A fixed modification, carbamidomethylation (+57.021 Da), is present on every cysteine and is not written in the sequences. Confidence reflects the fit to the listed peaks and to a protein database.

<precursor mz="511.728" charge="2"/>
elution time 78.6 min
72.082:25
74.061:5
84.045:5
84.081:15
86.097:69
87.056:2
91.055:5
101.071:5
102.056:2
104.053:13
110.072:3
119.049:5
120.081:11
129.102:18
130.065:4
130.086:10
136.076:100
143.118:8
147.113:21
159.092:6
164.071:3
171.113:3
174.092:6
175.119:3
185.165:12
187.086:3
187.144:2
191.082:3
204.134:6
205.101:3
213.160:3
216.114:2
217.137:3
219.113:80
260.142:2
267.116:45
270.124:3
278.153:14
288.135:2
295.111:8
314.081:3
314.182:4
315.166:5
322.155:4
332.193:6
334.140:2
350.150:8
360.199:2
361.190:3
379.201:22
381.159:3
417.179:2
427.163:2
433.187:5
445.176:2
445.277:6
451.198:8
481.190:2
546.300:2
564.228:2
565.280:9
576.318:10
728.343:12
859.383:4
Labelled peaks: 74.061: Imm-T, 84.081: Imm-K-NH3, 104.053: Imm-M, 129.102: y1-H2O+, 130.086: y1-NH3+, 136.076: Imm-Y, 147.113: y1+, 159.092: Imm-W, 260.142: y2-H2O+, 267.116: a2+, 270.124: int(WT-H2O), 278.153: y2+, 288.135: int(WT), 295.111: b2+, 322.155: int(YW-CO), 350.150: int(YW), 361.190: y3-H2O+, 379.201: y3+, 433.187: int(YWT-H2O), 451.198: int(YWT), 481.190: int(MYW), 565.280: y4+, 728.343: y5+, 859.383: y6+
What it could be: {"YMYWTMK": "99%"}
Modifications: none | Elemental formula: C49H67N9O11S2 | Calculated monoisotopic mass: 1021.4401 Da | Share of listed intensity explained: 51% | Residues whose order the peaks leave open: none

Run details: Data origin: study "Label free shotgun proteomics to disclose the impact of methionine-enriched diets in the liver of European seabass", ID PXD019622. The material is from Dicentrarchus labrax. Conditions of this sample: material: liver; time: 85 days of feeding. Peptides were produced with trypsin as the protease. Instrument = Q Exactive.